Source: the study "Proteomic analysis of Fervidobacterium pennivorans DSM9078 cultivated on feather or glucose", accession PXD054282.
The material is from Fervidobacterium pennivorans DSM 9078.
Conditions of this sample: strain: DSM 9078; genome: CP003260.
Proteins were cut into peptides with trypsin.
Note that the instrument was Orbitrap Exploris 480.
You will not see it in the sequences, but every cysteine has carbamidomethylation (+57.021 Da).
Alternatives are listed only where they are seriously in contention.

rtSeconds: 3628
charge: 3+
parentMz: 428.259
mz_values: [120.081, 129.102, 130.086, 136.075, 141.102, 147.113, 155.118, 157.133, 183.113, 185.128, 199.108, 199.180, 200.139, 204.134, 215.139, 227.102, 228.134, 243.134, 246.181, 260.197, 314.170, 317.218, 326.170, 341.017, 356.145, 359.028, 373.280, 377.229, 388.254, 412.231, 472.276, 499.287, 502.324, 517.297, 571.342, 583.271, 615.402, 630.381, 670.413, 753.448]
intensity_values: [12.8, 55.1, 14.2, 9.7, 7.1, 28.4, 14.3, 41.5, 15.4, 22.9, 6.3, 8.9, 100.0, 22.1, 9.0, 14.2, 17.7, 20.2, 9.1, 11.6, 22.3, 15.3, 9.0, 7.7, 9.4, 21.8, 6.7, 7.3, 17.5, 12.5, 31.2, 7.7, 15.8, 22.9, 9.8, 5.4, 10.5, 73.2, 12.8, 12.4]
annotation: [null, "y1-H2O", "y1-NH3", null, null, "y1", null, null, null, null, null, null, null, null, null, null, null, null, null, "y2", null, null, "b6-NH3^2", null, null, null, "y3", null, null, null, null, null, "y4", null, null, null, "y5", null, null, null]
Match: LKPEEAIELIK 0.90
Chemical formula: C59H103N13O18
Theoretical neutral mass: 1281.7544 Da
Bonds covered: 5 of 10
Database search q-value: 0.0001
Protein's organism: Fervidobacterium pennivorans
Order not shown by the fragments: L1-A6